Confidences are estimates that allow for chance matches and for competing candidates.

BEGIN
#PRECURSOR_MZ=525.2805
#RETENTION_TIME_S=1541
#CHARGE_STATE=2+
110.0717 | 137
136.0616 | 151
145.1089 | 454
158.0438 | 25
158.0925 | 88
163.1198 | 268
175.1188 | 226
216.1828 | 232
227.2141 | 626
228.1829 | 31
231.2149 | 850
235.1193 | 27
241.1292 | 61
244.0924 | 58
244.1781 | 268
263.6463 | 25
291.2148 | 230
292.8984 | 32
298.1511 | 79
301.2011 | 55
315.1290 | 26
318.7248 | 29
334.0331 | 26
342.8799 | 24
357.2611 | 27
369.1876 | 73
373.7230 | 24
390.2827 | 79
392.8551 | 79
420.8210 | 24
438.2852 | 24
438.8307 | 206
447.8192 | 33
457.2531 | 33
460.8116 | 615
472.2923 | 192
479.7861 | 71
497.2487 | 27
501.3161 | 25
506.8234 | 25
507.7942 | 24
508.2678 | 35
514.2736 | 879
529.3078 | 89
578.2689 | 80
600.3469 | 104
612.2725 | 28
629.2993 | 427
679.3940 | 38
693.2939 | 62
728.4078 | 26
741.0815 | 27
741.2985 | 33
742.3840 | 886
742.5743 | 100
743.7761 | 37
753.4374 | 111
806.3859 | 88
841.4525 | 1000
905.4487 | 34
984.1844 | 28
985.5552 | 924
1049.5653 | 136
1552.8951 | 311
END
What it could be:
  [+144.1021]-VIDGAAGM[+15.9949]R [0.90]
Modifications: an iTRAQ 4-plex tag on the N-terminus and oxidation on M8 | Elemental formula: C40[13C]3H76N13[15N]O14S | Theoretical neutral mass: 1048.5457 Da | Share of listed intensity explained: 38% | Cleavages seen: 7 of 8 | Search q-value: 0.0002
Peak identities: y1 175.1188, y6 578.2689, y7 693.2939, y8 806.3859, b1 244.1781, b2 357.2611, b3 472.2923, b4 529.3078, b5 600.3469, b7 728.4078, y1-NH3 158.0925, y5-CH4SO 457.2531, y6-CH4SO 514.2736, y7-CH4SO 629.2993, y8-CH4SO 742.3840, a1 216.1828, a4 501.3161, cleaved tag 145.1089

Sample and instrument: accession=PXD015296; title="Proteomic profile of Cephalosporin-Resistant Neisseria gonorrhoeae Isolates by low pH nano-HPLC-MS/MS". The specimen is from Neisseria gonorrhoeae. The study compares the whole-cell proteomes of three extended-spectrum cephalosporin-resistant Neisseria gonorrhoeae clinical isolates with the susceptible reference strain ATCC 49226 to explore resistance mechanisms. All four strains were labelled with iTRAQ 4plex, mixed, and fractionated by high-pH reversed-phase chromatography before low-pH nano-LC-MS/MS. Conditions of this sample: material: cells; medium: GC agar; time: 20 h growth; extract: whole-cell lysate, tryptic peptides; itraq channels: reference strain ATCC 49226 (114) and three cephalosporin-resistant clinical isolates (115, 116, 117). The peptides result from digestion with trypsin. For these measurements the instrument was Q Exactive.